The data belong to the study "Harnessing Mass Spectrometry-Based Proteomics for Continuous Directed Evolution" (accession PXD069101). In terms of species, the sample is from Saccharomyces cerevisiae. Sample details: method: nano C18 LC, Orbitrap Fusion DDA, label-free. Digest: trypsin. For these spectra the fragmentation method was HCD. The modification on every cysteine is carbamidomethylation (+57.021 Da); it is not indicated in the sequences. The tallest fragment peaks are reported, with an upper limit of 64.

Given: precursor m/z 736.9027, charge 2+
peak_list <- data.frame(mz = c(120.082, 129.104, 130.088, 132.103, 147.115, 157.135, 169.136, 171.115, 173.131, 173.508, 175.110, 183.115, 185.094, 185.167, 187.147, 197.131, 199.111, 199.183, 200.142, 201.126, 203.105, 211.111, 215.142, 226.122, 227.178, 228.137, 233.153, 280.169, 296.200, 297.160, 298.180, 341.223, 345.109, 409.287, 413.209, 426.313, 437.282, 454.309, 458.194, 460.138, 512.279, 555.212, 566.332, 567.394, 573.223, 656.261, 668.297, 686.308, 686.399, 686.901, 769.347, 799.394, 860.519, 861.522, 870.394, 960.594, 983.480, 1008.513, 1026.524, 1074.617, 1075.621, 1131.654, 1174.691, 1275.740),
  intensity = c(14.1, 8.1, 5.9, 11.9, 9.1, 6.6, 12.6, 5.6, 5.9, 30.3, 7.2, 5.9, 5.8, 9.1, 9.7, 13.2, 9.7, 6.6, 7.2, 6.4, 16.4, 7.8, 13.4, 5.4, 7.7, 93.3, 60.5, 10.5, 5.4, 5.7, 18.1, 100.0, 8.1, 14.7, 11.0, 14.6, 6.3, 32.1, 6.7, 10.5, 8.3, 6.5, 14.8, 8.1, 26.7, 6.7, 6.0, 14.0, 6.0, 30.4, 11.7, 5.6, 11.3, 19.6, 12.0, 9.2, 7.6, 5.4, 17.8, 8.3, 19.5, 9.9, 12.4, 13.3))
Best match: LNLILDDGGDLTTL (confidence 99%)
Error: +9.4 ppm; Intensity explained: 42%; Cleavages seen: 7 of 13; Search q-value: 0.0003; From protein: Adenosylhomocysteinase (SAH1, P39954); Residues: 128-141; Protein's organism: Saccharomyces cerevisiae; Order not fixed by the main ion series: L1-N2, D6-D10, L11-T12
Assignments: 132.103 y(1) | 233.153 y(2) | 228.137 b(2) | 341.223 b(3) | 454.309 b(4) | 567.394 b(5) | 1026.524 b(10) | 215.142 y(2)-H2O | 211.111 b(2)-NH3 | 437.282 b(4)-NH3 | 1008.513 b(10)-H2O | 200.142 a(2) | 426.313 a(4) | 345.109 DDGG internal